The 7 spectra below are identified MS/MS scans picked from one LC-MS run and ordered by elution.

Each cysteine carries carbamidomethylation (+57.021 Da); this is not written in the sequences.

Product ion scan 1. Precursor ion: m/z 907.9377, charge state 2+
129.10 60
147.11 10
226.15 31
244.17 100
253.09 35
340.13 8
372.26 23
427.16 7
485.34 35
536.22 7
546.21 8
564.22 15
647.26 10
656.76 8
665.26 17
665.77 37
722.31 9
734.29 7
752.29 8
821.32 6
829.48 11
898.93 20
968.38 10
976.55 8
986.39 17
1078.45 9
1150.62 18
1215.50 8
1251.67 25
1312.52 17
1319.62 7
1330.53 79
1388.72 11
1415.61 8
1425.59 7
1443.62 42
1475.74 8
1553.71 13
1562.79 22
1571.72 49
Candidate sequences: {"HDSSHTSSFGTADIKPK": "99%"}
Calculated monoisotopic mass: 1813.8595 Da
Mass error: +0.7 ppm
Bonds covered: 13 of 16
Protein's organism: Sordaria macrospora
Measured neutral mass: 1813.861 Da
Order not fixed by the main ion series: H1-D2, G10-A12
Annotation: 129.10 y1-H2O, 147.11 y1, 226.15 y2-H2O, 244.17 y2, 253.09 b2, 340.13 b3, 372.26 y3, 427.16 b4, 485.34 y4, 536.22 a5, 546.21 b5-H2O, 564.22 b5, 647.26 b6-H2O, 656.76 b13-H2O 2+, 665.26 b6, 665.77 b13 2+, 722.31 b14 2+, 734.29 b7-H2O, 752.29 b7, 821.32 b8-H2O, 829.48 y8, 898.93 precursor-H2O 2+, 968.38 b9-H2O, 976.55 y9, 986.39 b9, 1150.62 y11, 1215.50 b12, 1251.67 y12, 1312.52 b13-H2O, 1330.53 b13, 1388.72 y13, 1415.61 a14, 1425.59 b14-H2O, 1443.62 b14, 1475.74 y14, 1553.71 b15-H2O, 1562.79 y15, 1571.72 b15

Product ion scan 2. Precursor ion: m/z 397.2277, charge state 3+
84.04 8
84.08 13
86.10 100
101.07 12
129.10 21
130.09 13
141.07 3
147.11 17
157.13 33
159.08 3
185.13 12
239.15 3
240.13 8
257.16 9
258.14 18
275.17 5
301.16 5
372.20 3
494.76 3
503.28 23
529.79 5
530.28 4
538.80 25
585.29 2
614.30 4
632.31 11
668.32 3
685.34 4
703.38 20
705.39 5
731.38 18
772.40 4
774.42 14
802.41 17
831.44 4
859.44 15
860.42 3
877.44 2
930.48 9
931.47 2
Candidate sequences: {"LASGRPFSVQK": "99%"}
Calculated monoisotopic mass: 1188.6615 Da
Mass error: -0.2 ppm
Bonds covered: 5 of 10
Protein's organism: Sordaria macrospora
Measured neutral mass: 1188.661 Da
Order not fixed by the main ion series: S3-R5, P6-V9
Annotation: 84.04 imm. Q-NH3, 84.08 imm. K-NH3, 86.10 imm. L/I, 101.07 imm. Q, 129.10 y1-H2O, 130.09 y1-NH3, 141.07 internal AS-H2O, 147.11 y1, 157.13 a2, 159.08 internal AS, 185.13 b2, 257.16 y2-H2O, 258.14 y2-NH3, 275.17 y2, 301.16 internal SGR, 372.20 internal ASGR, 494.76 y9-NH3 2+, 503.28 y9 2+, 529.79 y10-H2O 2+, 530.28 y10-NH3 2+, 538.80 y10 2+, 705.39 y6

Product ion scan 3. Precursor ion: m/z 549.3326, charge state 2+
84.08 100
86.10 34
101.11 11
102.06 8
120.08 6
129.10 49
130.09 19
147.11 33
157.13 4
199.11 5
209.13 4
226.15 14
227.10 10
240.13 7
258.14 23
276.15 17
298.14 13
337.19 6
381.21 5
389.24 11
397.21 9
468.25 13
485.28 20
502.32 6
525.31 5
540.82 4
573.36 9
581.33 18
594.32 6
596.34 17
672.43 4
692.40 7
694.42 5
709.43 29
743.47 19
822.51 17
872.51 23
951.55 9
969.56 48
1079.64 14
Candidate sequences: {"KPEAVAIIEK": "99%"}
Calculated monoisotopic mass: 1096.6492 Da
Mass error: +1.3 ppm
Bonds covered: 9 of 9
Protein's organism: Sordaria macrospora
Measured neutral mass: 1096.651 Da
Order not fixed by the main ion series: none
Annotation: 84.08 imm. K-NH3, 86.10 imm. L/I, 101.11 a1, 102.06 imm. E, 129.10 y1-H2O, 130.09 y1-NH3, 147.11 y1, 199.11 internal PE-CO, 209.13 b2-NH3, 226.15 b2, 227.10 internal PE, 258.14 y2-H2O, 276.15 y2, 298.14 internal PEA, 337.19 b3-H2O, 389.24 y3, 397.21 internal PEAV, 468.25 internal PEAVA, 485.28 y9 2+, 502.32 y4, 525.31 b5, 540.82 precursor-NH3 2+, 573.36 y5, 581.33 internal PEAVAI, 596.34 b6, 672.43 y6, 692.40 b7-NH3, 709.43 b7, 743.47 y7, 822.51 b8, 872.51 y8, 951.55 b9, 969.56 y9

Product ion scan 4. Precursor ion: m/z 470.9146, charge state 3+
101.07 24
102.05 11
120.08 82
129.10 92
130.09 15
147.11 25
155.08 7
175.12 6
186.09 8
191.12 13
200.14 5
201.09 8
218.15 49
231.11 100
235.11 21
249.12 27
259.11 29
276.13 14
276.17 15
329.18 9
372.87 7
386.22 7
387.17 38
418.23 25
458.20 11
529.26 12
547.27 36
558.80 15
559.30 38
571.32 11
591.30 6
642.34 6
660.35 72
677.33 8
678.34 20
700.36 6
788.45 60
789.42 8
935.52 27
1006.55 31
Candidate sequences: {"EFQAFKLEAEAK": "99%"}
Calculated monoisotopic mass: 1409.7191 Da
Mass error: +2.0 ppm
Bonds covered: 8 of 11
Protein's organism: Sordaria macrospora
Measured neutral mass: 1409.722 Da
Order not fixed by the main ion series: E1-Q3, A9-E10
Annotation: 102.05 a1, 120.08 imm. F, 129.10 y1-H2O, 130.09 y1-NH3, 147.11 y1, 200.14 y2-H2O, 201.09 internal EA, 218.15 y2, 249.12 a2, 259.11 b2-H2O, 276.13 internal FQ, 276.17 internal FK, 329.18 y3-H2O, 386.22 y7-NH3 2+, 387.17 b3-H2O, 418.23 y4, 458.20 b4-H2O, 529.26 y5-H2O, 547.27 y5, 558.80 y10-H2O 2+, 559.30 y10-NH3 2+, 642.34 y6-H2O, 660.35 y6, 788.45 y7, 935.52 y8, 1006.55 y9

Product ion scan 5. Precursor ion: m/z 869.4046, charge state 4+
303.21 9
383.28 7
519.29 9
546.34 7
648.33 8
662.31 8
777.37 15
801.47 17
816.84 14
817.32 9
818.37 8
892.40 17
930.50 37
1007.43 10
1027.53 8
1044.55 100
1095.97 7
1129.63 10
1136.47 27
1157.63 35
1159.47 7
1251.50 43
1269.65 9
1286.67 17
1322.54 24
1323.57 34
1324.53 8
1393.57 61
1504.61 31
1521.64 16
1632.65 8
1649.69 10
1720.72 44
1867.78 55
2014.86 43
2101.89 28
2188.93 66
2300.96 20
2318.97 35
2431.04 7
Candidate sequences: {"LIRYPSAENLESSFFAQQAADEDDEESEKR": "99%"}
Calculated monoisotopic mass: 3473.5859 Da
Mass error: +1.0 ppm
Bonds covered: 23 of 29
Protein's organism: Sordaria macrospora
Measured neutral mass: 3473.589 Da
Order not fixed by the main ion series: L1-R3, P5-A7, S27-E28, K29-R30
Annotation: 303.21 y2, 383.28 b3, 519.29 y4, 546.34 b4, 648.33 y5, 777.37 y6, 801.47 b7, 892.40 y7, 930.50 b8, 1007.43 y8, 1044.55 b9, 1129.63 a10, 1136.47 y9, 1157.63 b10, 1251.50 y10, 1269.65 b11-NH3, 1286.67 b11, 1322.54 y11, 1393.57 y12, 1504.61 y13-NH3, 1521.64 y13, 1632.65 y14-NH3, 1649.69 y14, 1720.72 y15, 1867.78 y16, 2014.86 y17, 2101.89 y18, 2188.93 y19, 2300.96 y20-NH3, 2431.04 y21

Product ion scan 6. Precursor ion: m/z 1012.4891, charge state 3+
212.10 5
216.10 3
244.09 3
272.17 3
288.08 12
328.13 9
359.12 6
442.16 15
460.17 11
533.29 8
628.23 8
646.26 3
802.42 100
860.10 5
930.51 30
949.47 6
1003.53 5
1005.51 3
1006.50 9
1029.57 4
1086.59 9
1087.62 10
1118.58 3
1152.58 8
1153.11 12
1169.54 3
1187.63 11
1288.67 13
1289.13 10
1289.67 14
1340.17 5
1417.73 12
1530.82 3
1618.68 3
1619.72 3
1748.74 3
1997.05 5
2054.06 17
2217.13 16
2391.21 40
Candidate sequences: {"DGDATWSSYGHNTLLETTGVKPFTGQPR": "90%"}
Calculated monoisotopic mass: 3034.4421 Da
Mass error: +1.1 ppm
Bonds covered: 11 of 27
Protein's organism: Sordaria macrospora
Measured neutral mass: 3034.445 Da
Order not fixed by the main ion series: D1-D3, S7-L14, E16-T18, P22-Q26, P27-R28
Annotation: 216.10 internal NT, 244.09 internal GDA, 272.17 y2, 288.08 b3, 359.12 b4, 442.16 b5-H2O, 460.17 b5, 628.23 b6-H2O, 646.26 b6, 802.42 y7, 930.51 y8, 1006.50 precursor-H2O 3+, 1029.57 y9, 1086.59 y10, 1288.67 y23 2+, 1417.73 y13, 1530.82 y14, 1618.68 b15

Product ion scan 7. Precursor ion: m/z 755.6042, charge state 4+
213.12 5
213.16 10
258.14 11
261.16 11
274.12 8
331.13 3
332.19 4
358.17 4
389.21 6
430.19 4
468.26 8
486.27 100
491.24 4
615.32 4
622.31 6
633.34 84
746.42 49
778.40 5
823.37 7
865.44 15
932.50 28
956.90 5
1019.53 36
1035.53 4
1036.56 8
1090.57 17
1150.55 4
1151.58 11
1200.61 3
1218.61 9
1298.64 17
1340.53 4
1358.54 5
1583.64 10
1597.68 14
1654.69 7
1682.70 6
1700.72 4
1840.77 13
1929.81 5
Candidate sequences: {"SAVGGTDVAGSHGSGSGSGSWGAASWLFPGAGGK": "90%"}
Calculated monoisotopic mass: 3018.3856 Da
Mass error: +0.7 ppm
Bonds covered: 11 of 33
Protein's organism: Sordaria macrospora
Measured neutral mass: 3018.388 Da
Order not fixed by the main ion series: S1-V3, G4-W21, G22-A23, G32-K34
Annotation: 258.14 b3, 261.16 y3, 274.12 internal SW, 331.13 internal GGTD, 332.19 y4, 389.21 y5, 486.27 y6, 633.34 y7, 746.42 y8, 932.50 y9, 1019.53 y10, 1090.57 y11, 1200.61 y13-H2O, 1218.61 y13, 1597.68 b20-H2O, 1840.77 b22-H2O, 1929.81 b23

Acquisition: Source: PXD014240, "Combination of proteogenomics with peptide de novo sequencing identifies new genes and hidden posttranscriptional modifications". This one is from Sordaria macrospora. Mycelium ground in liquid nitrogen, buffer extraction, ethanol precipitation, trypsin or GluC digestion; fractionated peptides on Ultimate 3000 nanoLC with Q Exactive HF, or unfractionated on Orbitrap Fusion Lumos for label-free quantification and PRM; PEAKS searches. Experimental condition: strain: R19027 (wild type); genotype: wild type; genome: PRJNA391581; material: mycelium; time: 7 days; medium: BMM liquid medium; method: trypsin digestion, pH 8. For digestion, trypsin was used.